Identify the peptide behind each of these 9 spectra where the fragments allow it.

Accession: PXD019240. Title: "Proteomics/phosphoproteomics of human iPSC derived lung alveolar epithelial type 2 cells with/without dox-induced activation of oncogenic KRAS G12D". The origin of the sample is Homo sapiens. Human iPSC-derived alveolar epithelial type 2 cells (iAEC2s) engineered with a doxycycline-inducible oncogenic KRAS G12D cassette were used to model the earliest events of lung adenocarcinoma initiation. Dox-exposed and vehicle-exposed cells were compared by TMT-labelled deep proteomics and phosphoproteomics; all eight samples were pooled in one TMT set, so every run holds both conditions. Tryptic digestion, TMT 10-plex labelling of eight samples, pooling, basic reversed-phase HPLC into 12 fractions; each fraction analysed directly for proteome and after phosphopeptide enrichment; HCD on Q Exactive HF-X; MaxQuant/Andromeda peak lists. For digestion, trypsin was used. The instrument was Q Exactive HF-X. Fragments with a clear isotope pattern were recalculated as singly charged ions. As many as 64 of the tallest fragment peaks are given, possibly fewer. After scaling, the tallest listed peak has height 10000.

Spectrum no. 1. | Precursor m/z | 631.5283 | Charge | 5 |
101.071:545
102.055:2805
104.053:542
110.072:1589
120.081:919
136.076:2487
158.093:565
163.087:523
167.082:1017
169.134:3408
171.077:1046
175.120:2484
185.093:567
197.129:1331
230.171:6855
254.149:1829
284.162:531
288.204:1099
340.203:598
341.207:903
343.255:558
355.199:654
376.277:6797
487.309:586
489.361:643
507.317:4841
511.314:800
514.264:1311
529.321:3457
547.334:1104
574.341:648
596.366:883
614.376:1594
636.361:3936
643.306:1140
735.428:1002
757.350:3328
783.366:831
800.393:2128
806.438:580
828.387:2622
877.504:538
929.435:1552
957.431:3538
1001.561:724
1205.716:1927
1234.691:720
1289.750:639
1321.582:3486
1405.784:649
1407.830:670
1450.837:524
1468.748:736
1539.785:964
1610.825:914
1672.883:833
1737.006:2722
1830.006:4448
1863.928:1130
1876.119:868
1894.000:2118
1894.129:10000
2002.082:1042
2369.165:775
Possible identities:
#1 LREDENAEPVGTTYQK(tmt)TDAAVEMK(tmt) [90%]
Chemical formula: C129[13C]8H223N33[15N]2O47S; Calculated monoisotopic mass: 3152.6065 Da; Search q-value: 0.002; Organism: Homo sapiens; Order taken from the database: L1-D4, P9-Q15, K16-D18
Peaks accounted for:
101.071  immonium Q
102.055  immonium E
104.053  immonium M
136.076  immonium Y
230.171  tag ion
254.149  internal PVG
355.199  internal PVGT
376.277  y1
507.317  y2
514.264  b4
574.341  internal K(tmt)TD
636.361  y3
643.306  b5
735.428  y4
757.350  b6
800.393  a7
828.387  b7
877.504  y6
929.435  a8
957.431  b8
1450.837  y9

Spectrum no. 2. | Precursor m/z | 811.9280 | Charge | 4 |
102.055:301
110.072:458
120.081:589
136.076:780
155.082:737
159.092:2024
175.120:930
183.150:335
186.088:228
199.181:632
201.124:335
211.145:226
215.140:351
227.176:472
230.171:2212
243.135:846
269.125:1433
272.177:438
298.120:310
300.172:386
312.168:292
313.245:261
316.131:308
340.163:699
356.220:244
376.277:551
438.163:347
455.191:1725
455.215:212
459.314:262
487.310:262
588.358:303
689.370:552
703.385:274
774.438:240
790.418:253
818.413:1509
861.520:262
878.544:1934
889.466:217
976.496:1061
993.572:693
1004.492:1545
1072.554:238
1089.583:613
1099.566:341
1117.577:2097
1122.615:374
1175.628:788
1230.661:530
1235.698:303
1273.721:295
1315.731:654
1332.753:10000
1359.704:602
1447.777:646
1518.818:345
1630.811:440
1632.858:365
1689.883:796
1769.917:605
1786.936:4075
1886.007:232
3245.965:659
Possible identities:
#1 DDTK(tmt)EWLIEVPGNADPLEDQFAK(tmt)R [99%]
Chemical formula: C139[13C]8H228N34[15N]2O46; Calculated monoisotopic mass: 3243.6818 Da; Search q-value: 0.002; Organism: Homo sapiens; Order taken from the database: D1-K4, Q20-K23
Peaks accounted for:
102.055  immonium E
120.081  immonium F
155.082  internal PG
159.092  immonium W
175.120  y1
183.150  internal PL-CO
186.088  internal NA
199.181  internal LI-CO
211.145  internal PL
215.140  internal IE-CO
227.176  internal LI
230.171  tag ion
243.135  internal IE
269.125  internal PGN
272.177  internal WL-CO
298.120  internal EW-H2O
300.172  internal WL
316.131  internal EW
340.163  internal PGNA
356.220  internal LIE
455.191  internal PGNAD
455.215  internal DPLE
459.314  internal TK(tmt)
487.310  internal K(tmt)E
588.358  internal TK(tmt)E
689.370  b4
703.385  internal DTK(tmt)E
774.438  internal TK(tmt)EW
790.418  a5
818.413  b5
861.520  y5-NH3
878.544  y5
976.496  a6
993.572  y6
1004.492  b6
1089.583  a7
1099.566  b7-H2O
1117.577  b7
1122.615  y7
1230.661  b8
1235.698  y8
1315.731  y9-NH3
1332.753  y9
1359.704  b9
1447.777  y10
1518.818  y11
1632.858  y12
1689.883  y13
1769.917  y14-NH3
1786.936  y14
1886.007  y15

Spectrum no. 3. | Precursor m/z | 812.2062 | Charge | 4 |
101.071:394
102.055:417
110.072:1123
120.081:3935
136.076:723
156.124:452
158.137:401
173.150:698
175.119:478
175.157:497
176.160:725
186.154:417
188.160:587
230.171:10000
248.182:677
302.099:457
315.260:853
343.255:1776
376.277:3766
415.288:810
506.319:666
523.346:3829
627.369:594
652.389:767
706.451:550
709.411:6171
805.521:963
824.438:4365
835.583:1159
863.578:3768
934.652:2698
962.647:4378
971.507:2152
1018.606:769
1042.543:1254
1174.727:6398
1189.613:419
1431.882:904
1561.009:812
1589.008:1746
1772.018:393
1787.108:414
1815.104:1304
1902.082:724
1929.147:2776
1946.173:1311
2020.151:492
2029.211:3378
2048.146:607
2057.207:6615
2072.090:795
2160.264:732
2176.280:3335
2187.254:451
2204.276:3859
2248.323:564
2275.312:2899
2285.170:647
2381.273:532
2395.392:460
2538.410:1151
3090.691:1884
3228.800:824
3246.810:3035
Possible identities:
#1 (tmt)-LYK(tmt)VPDGK(tmt)PENQFAFN(deam)GEFK(tmt) [99%]
Chemical formula: C141[13C]16H237N29[15N]4O40; Calculated monoisotopic mass: 3244.7944 Da; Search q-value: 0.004; Organism: Homo sapiens; Order taken from the database: P5-D6, G7-K8, P9-E10
Peaks accounted for:
101.071  immonium Q
102.055  immonium E
120.081  immonium F
136.076  immonium Y
230.171  tag ion
302.099  internal N(deam)GE
315.260  a1
343.255  b1
376.277  y1
415.288  internal GK(tmt)
506.319  b2
523.346  y2
627.369  internal PDGK(tmt)
652.389  y3
709.411  y4
824.438  y5
835.583  a3
863.578  b3
934.652  a4
962.647  b4
971.507  y6
1042.543  y7
1174.727  b6
1189.613  y8
1561.009  a8
1589.008  b8
1787.108  a10
1815.104  b10
1929.147  b11
2029.211  a12
2057.207  b12
2072.090  y14
2176.280  a13
2187.254  b13-NH3
2204.276  b13
2275.312  b14

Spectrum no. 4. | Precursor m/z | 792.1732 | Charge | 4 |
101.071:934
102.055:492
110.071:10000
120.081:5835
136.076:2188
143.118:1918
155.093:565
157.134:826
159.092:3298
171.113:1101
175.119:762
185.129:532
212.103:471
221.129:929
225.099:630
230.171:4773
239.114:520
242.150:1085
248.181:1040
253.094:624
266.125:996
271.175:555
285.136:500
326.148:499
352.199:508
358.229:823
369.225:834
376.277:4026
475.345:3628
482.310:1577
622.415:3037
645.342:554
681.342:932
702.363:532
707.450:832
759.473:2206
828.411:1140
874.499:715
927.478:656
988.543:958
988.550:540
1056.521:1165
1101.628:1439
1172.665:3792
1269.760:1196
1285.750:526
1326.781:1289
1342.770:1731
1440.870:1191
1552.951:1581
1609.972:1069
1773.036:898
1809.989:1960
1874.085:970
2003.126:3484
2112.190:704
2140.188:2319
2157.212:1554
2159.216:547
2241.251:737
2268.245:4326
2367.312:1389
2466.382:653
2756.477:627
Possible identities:
#1 (tmt)-NSSYFVEWIPNNVK(tmt)TAVC(cam)DIPPR via the M+1 peak [90%]
Chemical formula: C138[13C]8H224N34[15N]2O40S; Calculated monoisotopic mass: 3163.6530 Da; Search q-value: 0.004; Order taken from the database: N1-Y4, W8-I9, P10-D19
Peaks accounted for:
102.055  immonium E
120.081  immonium F
136.076  immonium Y
159.092  immonium W
175.119  y1
230.171  tag ion
326.148  internal PNN
352.199  y3-NH3
369.225  y3
482.310  y4
681.342  b4
828.411  b5
927.478  b6
1056.521  b7
1809.989  y14

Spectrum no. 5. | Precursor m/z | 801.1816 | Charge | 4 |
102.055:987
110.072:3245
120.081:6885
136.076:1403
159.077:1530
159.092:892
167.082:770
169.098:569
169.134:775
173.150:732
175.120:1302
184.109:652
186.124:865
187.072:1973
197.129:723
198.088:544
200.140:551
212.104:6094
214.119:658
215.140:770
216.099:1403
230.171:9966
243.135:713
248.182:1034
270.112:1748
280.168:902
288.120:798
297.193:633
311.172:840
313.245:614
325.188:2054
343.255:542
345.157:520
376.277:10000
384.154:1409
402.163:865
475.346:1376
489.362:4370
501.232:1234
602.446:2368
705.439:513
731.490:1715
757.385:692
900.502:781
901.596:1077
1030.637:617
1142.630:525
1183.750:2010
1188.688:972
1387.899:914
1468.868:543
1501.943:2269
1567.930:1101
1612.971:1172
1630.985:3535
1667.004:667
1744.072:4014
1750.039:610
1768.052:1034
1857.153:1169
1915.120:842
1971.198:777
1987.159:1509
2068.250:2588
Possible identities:
#1 DATNVGDEGGFAPNILENK(tmt)EGLELLK(tmt) [99%]
Chemical formula: C135[13C]8H231N33[15N]2O47; Calculated monoisotopic mass: 3200.6971 Da; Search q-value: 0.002; Organism: Homo sapiens; Order taken from the database: D1-A2, G6-A12, G21-L22
Peaks accounted for:
102.055  immonium E
120.081  immonium F
159.077  a2
169.098  internal AP
184.109  internal PN-CO
186.124  internal NV-CO
187.072  b2
198.088  internal TN-H2O
212.104  internal PN
214.119  internal NV
215.140  internal LE-CO
216.099  internal TN
230.171  tag ion
243.135  internal LE
270.112  b3-H2O
288.120  b3
325.188  internal PNI
376.277  y1
384.154  b4-H2O
402.163  b4
489.362  y2
501.232  b5
602.446  y3
731.490  y4
901.596  y6
1030.637  y7
1387.899  y8
1501.943  y9
1612.971  y10-H2O
1630.985  y10
1744.072  y11
1857.153  y12
1971.198  y13
2068.250  y14

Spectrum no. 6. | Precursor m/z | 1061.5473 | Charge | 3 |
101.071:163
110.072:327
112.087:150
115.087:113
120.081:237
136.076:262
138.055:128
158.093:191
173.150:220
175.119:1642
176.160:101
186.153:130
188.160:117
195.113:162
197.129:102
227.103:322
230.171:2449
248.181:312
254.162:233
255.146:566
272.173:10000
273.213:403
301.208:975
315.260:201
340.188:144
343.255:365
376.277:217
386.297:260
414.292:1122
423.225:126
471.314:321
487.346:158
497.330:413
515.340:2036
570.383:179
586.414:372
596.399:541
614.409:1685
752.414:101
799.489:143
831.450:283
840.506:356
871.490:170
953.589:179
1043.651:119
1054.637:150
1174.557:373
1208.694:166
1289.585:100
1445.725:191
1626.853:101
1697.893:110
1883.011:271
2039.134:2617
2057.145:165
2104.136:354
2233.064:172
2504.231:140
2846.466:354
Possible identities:
#1 (tmt)-ALTVPELTQQVFDAK(tmt)NMM(ox)AAC(cam)DPR via the M+2 peak [45%]
#2 (tmt)-ALTVPELTQQVFDAK(tmt)NM(ox)MAAC(cam)DPR via the M+2 peak [45%]
The fragments leave the site open.
Organism: Homo sapiens
Peaks accounted for for the first candidate:
101.071  immonium Q
112.087  immonium R-NH3
120.081  immonium F
158.093  y1-NH3
175.119  y1
197.129  internal VP
227.103  internal PE
230.171  tag ion
254.162  y2-H2O
255.146  y2-NH3
272.173  y2
273.213  a1
301.208  b1
340.188  internal PEL
386.297  a2
414.292  b2
487.346  a3
497.330  b3-H2O
515.340  b3
586.414  a4
596.399  b4-H2O
614.409  b4
840.506  b6
953.589  b7
1054.637  b8
1445.725  y11-CH4SO

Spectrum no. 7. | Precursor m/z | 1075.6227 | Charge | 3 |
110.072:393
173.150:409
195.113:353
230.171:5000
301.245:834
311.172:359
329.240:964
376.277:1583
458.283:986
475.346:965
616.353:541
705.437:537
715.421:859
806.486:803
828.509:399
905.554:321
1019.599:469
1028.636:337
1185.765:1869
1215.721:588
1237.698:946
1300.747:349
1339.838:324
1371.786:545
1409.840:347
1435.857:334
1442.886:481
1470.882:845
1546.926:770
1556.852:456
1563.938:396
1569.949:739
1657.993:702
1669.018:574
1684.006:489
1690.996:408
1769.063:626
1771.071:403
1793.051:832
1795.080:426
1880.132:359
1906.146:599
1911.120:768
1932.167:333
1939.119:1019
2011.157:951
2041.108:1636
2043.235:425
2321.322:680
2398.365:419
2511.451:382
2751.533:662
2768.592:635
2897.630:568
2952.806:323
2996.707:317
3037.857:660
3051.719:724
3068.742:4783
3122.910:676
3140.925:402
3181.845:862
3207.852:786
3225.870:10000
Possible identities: unassigned

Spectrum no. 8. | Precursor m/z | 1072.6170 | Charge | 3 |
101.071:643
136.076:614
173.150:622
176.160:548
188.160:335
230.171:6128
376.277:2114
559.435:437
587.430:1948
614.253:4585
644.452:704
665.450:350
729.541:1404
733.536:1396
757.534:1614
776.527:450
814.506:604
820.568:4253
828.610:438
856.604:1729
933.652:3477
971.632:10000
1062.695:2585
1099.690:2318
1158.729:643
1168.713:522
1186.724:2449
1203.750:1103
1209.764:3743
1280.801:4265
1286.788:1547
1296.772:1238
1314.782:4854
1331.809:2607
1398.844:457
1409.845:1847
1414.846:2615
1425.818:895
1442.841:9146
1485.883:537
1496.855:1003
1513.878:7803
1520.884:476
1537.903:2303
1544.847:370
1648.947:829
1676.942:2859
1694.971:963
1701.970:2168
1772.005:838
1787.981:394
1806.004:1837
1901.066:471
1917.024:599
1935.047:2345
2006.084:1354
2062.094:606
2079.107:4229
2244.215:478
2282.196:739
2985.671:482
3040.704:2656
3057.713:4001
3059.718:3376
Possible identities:
#1 (tmt)-K(tmt)GIVDQSQQAYQEAFEISK(tmt)K(tmt) via the M+2 peak [99%]
Chemical formula: C133[13C]16H241N31[15N]4O42; Calculated monoisotopic mass: 3212.8217 Da; Organism: Homo sapiens; Order taken from the database: none
Peaks accounted for:
101.071  immonium Q
136.076  immonium Y
230.171  tag ion
376.277  y1
559.435  a1
587.430  b1
644.452  b2
729.541  a3
733.536  y2
757.534  b3
820.568  y3
828.610  a4
856.604  b4
933.652  y4
971.632  b5
1062.695  y5
1099.690  b6
1158.729  a7
1168.713  b7-H2O
1186.724  b7
1209.764  y6
1280.801  y7
1286.788  a8
1296.772  b8-H2O
1314.782  b8
1409.845  y8
1414.846  a9
1425.818  b9-NH3
1442.841  b9
1485.883  a10
1496.855  b10-NH3
1513.878  b10
1520.884  y9-NH3
1537.903  y9
1648.947  a11
1676.942  b11
1772.005  y11
1787.981  b12-NH3
1917.024  b13-NH3

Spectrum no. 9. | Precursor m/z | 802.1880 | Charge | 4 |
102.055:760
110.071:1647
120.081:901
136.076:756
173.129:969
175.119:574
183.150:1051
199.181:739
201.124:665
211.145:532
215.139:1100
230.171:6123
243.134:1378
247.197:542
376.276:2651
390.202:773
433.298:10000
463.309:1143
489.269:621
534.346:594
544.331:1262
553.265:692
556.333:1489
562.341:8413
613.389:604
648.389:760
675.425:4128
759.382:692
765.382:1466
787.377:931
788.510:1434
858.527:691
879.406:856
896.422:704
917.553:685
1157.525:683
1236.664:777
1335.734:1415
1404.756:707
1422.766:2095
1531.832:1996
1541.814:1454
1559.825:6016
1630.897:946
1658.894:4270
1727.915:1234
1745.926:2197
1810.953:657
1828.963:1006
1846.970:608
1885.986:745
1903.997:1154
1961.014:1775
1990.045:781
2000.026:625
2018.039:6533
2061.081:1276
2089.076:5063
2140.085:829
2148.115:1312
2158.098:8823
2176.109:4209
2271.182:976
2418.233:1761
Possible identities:
#1 (tmt)-W(kyn)NTEDK(tmt)VSHVSTGGGASLELLEGK(tmt) [85%]
Chemical formula: C131[13C]12H232N33[15N]3O46; Calculated monoisotopic mass: 3204.7235 Da; Order taken from the database: W1-D5
Peaks accounted for:
102.055  immonium E
110.071  immonium H
173.129  internal SL-CO
201.124  internal SL
215.139  internal LE-CO
230.171  tag ion
243.134  internal LE
376.276  y1
433.298  y2
544.331  y3-H2O
562.341  y3
675.425  y4
788.510  y5
879.406  b5
917.553  y6
1236.664  b6
1335.734  b7
1404.756  b8-H2O
1422.766  b8
1531.832  a9
1541.814  b9-H2O
1559.825  b9
1630.897  a10
1658.894  b10
1727.915  b11-H2O
1745.926  b11
1828.963  b12-H2O
1846.970  b12
1885.986  b13-H2O
1903.997  b13
1961.014  b14
1990.045  a15
2000.026  b15-H2O
2018.039  b15
2061.081  a16
2089.076  b16
2148.115  a17
2158.098  b17-H2O
2176.109  b17
2271.182  b18-H2O
2418.233  b19